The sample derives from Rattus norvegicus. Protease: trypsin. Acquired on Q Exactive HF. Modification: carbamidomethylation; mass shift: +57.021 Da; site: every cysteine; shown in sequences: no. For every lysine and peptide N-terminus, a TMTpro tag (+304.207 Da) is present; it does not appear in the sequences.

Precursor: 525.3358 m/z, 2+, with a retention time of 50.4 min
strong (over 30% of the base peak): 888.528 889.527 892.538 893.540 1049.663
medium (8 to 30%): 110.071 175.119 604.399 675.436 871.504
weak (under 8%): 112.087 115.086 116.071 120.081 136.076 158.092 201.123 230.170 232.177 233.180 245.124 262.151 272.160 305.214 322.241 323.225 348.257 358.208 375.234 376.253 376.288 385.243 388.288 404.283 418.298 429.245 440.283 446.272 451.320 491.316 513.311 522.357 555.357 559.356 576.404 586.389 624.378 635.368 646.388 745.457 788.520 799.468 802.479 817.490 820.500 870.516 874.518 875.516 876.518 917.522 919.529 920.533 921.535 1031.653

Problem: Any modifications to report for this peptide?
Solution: No, none to report.

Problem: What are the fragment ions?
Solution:
y1: 175.119
y2: 262.151
y3: 375.234
y4: 446.272
y5: 559.356
y6: 646.388
b1: 404.283
b2: 491.316
b3: 604.399
b4: 675.436
b5: 788.520
y1-17: 158.092
y2-17: 245.124
y3-17: 358.208
y4-17: 429.245
b3-18: 586.389
a1: 376.288
a3: 576.404
precursor: 1049.663
immonium R-17: 112.087
tag ion: 305.214

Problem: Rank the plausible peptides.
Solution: {"VSIAISR": "99%"}

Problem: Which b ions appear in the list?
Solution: b1, b2, b3, b4 and b5.

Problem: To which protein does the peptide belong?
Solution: A-kinase anchoring protein 9 (Akap9, A0A0G2K548), residues 3712 to 3718; it is shared, with other genes numbering 1.